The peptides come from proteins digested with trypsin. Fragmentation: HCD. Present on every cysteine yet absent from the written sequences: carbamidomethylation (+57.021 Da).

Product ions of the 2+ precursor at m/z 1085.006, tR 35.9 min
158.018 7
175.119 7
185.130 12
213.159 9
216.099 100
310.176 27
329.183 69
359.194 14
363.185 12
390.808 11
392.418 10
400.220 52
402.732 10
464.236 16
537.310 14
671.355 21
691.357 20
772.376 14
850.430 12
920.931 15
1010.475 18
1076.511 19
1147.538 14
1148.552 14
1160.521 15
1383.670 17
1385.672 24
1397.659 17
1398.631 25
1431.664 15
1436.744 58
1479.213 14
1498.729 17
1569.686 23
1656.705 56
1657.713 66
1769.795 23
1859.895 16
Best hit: SQLALSGDYSHCANQNIYK
How sure: high, 99%
Share of listed intensity explained: 61%; Bonds covered: 11 of 18; Neutral mass: 2167.997 Da; Stretches of unproven order: S1-Q2, G7-D8, Y9-S10, A13-Q15, N16-I17, Y18-K19
Marked peaks:
- 310.176: y2 +YK
- 537.310: y4 +NI
- 850.430: y7 +ANQ
- 1010.475: y8 +C
- 1147.538: y9 +H
- 1569.686: y13
- 1656.705: y14 +S
- 1769.795: y15 +L
- 920.931: y16++ +A
- 216.099: b2 +SQ
- 329.183: b3 +L
- 400.220: b4 +A
- 772.376: b8
- 1076.511: p-NH3++
- 185.130: internal LA
- 1148.552: y9 13C
- 1657.713: y14 13C